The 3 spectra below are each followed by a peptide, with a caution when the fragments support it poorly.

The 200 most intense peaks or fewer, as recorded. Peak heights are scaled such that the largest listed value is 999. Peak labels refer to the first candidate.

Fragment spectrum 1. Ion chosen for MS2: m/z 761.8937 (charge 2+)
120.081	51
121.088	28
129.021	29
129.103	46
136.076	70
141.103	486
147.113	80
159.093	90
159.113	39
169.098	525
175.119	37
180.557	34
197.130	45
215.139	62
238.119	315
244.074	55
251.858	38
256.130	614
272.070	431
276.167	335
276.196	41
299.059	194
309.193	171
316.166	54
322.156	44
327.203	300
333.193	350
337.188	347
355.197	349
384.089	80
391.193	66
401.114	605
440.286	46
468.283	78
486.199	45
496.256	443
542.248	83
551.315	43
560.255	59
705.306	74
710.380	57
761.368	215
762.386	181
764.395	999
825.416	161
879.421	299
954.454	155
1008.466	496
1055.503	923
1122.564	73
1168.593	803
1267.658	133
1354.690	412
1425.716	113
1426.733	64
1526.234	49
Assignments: no assignments
Proposed peptide: unknown
Neutral mass: 1521.773 Da

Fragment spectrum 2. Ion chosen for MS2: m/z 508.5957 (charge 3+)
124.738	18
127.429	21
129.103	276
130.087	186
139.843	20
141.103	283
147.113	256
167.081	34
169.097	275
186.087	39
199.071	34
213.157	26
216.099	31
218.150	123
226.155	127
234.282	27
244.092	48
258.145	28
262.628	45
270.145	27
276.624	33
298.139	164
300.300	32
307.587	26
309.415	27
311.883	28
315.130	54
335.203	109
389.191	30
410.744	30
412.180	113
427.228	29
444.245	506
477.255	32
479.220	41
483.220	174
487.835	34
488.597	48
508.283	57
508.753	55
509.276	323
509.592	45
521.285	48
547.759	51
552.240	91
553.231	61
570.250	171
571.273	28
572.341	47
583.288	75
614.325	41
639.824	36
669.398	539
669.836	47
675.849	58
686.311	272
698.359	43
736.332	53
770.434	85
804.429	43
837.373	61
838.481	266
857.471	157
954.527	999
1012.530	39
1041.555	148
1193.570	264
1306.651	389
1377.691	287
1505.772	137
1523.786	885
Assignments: no assignments
Proposed peptide: unassigned
Neutral mass: 1522.765 Da

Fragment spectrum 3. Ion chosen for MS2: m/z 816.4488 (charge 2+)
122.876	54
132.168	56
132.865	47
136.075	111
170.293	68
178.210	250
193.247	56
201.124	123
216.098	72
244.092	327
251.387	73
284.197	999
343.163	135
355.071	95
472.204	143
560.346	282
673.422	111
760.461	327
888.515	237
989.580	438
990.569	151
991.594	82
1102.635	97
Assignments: no assignments
Proposed peptide: no peptide assigned
Neutral mass: 1630.883 Da

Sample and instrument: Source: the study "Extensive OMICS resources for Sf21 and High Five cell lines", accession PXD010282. The study's record names Spodoptera frugiperda and Trichoplusia ni. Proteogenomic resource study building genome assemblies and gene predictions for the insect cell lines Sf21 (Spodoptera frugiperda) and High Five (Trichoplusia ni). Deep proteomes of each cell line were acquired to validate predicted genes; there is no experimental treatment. The digestion used trypsin. The software merged each recognised isotope cluster into one peak at charge 1.